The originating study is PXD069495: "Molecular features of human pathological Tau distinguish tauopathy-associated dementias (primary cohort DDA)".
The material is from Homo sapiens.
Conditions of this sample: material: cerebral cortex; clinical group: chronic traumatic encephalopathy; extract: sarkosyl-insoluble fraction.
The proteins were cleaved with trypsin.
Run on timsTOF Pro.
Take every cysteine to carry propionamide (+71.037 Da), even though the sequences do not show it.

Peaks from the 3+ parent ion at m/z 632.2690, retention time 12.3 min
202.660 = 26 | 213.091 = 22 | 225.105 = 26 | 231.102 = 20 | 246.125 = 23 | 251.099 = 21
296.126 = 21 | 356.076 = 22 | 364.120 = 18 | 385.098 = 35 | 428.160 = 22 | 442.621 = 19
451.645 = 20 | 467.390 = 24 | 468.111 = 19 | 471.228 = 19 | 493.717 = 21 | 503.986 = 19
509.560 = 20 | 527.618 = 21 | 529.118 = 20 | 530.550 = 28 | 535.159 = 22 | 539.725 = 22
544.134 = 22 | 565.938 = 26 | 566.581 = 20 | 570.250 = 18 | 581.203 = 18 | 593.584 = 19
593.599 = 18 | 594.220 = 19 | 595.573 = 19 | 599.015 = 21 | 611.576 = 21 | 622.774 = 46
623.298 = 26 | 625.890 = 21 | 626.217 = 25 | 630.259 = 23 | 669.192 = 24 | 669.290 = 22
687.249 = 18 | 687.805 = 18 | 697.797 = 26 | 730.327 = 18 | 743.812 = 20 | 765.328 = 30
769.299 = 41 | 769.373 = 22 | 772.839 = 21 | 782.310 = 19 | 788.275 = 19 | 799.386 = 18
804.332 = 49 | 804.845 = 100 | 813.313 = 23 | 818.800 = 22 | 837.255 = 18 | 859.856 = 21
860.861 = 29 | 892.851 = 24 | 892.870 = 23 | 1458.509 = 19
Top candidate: LCSM[+15.9949]EMGQEHQYHSK
How sure: 55%
Next best: LCSMEM[+15.9949]GQEHQYHSK - 5%
Observed mass: 1893.785 Da
Fragment ions for the first candidate:
202.660 = 26 (?) | 213.091 = 22 (?) | 225.105 = 26 (?) | 231.102 = 20 (?) | 246.125 = 23 (?) | 251.099 = 21 (?)
296.126 = 21 (?) | 356.076 = 22 (?) | 364.120 = 18 (?) | 385.098 = 35 (?) | 428.160 = 22 (?) | 442.621 = 19 (?)
451.645 = 20 (?) | 467.390 = 24 (?) | 468.111 = 19 (?) | 471.228 = 19 (?) | 493.717 = 21 (?) | 503.986 = 19 (?)
509.560 = 20 (?) | 527.618 = 21 (?) | 529.118 = 20 (?) | 530.550 = 28 (?) | 535.159 = 22 (?) | 539.725 = 22 (?)
544.134 = 22 (?) | 565.938 = 26 (?) | 566.581 = 20 (?) | 570.250 = 18 (?) | 581.203 = 18 (?) | 593.584 = 19 (?)
593.599 = 18 (?) | 594.220 = 19 (?) | 595.573 = 19 (?) | 599.015 = 21 (?) | 611.576 = 21 (?) | 622.774 = 46 (y10²⁺)
623.298 = 26 (?) | 625.890 = 21 (?) | 626.217 = 25 (?) | 630.259 = 23 (?) | 669.192 = 24 (?) | 669.290 = 22 (?)
687.249 = 18 (?) | 687.805 = 18 (?) | 697.797 = 26 (?) | 730.327 = 18 (?) | 743.812 = 20 (?) | 765.328 = 30 (?)
769.299 = 41 (?) | 769.373 = 22 (?) | 772.839 = 21 (?) | 782.310 = 19 (?) | 788.275 = 19 (?) | 799.386 = 18 (y6)
804.332 = 49 (y13²⁺) | 804.845 = 100 (?) | 813.313 = 23 (?) | 818.800 = 22 (?) | 837.255 = 18 (?) | 859.856 = 21 (?)
860.861 = 29 (?) | 892.851 = 24 (?) | 892.870 = 23 (?) | 1458.509 = 19 (?)